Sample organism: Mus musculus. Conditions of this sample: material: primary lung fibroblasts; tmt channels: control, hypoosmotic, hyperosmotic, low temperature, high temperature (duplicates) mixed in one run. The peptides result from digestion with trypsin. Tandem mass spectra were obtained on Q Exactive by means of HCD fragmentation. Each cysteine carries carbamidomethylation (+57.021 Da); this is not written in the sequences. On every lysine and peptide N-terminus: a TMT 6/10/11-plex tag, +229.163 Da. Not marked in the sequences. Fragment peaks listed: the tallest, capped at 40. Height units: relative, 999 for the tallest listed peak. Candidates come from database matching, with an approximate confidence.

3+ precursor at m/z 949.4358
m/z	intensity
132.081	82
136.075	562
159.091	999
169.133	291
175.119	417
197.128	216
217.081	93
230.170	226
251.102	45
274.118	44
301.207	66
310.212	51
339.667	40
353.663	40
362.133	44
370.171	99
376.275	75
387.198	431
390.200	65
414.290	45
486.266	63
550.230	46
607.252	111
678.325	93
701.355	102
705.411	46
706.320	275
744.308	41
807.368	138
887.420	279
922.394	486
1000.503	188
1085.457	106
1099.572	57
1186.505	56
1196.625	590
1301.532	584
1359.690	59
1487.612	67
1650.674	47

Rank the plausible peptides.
{"CCGVTDYTDWYPVLGENTVPDR": 0.99}

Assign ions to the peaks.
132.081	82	unknown
136.075	562	immonium Y
159.091	999	immonium W
169.133	291	internal PV-CO
175.119	417	y1
197.128	216	internal PV
217.081	93	internal TD
230.170	226	cleaved tag
251.102	45	unknown
274.118	44	unknown
301.207	66	unknown
310.212	51	internal PVL
339.667	40	unknown
353.663	40	unknown
362.133	44	unknown
370.171	99	y3-NH3
376.275	75	unknown
387.198	431	y3
390.200	65	b1
414.290	45	unknown
486.266	63	y4
550.230	46	b2
607.252	111	b3
678.325	93	a4
701.355	102	y6
705.411	46	unknown
706.320	275	b4
744.308	41	unknown
807.368	138	b5
887.420	279	y8
922.394	486	b6
1000.503	188	y9
1085.457	106	b7
1099.572	57	y10
1186.505	56	b8
1196.625	590	y11
1301.532	584	b9
1359.690	59	y12
1487.612	67	b10
1650.674	47	b11

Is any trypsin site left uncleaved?
There are none.

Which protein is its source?
Tetraspanin-9 (Tspan9, Q8BJU2), residues 147 to 168.

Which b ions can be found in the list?
b1, b2, b3, b4, b5, b6, b7, b8, b9, b10 and b11.